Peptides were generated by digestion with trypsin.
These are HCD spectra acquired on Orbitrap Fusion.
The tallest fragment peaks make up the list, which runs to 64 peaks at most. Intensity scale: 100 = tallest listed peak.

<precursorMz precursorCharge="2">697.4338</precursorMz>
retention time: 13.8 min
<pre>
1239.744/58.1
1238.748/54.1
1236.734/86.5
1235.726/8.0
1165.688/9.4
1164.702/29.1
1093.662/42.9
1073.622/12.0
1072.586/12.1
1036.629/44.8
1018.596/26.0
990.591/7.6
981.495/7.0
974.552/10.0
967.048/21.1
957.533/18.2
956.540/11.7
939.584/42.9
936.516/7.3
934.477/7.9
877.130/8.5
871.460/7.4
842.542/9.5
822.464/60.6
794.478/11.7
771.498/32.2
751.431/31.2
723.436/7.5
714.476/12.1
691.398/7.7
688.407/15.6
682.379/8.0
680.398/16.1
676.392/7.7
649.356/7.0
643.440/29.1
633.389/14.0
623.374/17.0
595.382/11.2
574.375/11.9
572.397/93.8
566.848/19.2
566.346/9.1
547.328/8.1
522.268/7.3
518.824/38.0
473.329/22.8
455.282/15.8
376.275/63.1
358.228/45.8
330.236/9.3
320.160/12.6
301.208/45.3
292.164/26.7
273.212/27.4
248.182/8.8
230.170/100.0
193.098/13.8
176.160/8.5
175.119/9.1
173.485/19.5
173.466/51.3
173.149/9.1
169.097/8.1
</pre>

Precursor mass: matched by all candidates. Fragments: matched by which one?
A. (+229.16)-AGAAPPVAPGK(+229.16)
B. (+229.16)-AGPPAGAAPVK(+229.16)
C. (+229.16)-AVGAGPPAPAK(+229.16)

B, i.e. (+229.16)-AGPPAGAAPVK(+229.16).

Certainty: 99%
Annotation: 169.097 is int(PA), 230.170 is whole tag, 273.212 is a1, 301.208 is b1, 330.236 is a2, 358.228 is b2, 376.275 is y1, 455.282 is b3, 518.824 is y9^2, 547.328 is y10^2, 572.397 is y3, 595.382 is a5, 623.374 is b5, 643.440 is y4, 680.398 is b6, 714.476 is y5, 723.436 is a7, 751.431 is b7, 771.498 is y6, 794.478 is a8, 822.464 is b8, 842.542 is y7, 939.584 is y8, 990.591 is a10, 1018.596 is b10, 1036.629 is y9, 1093.662 is y10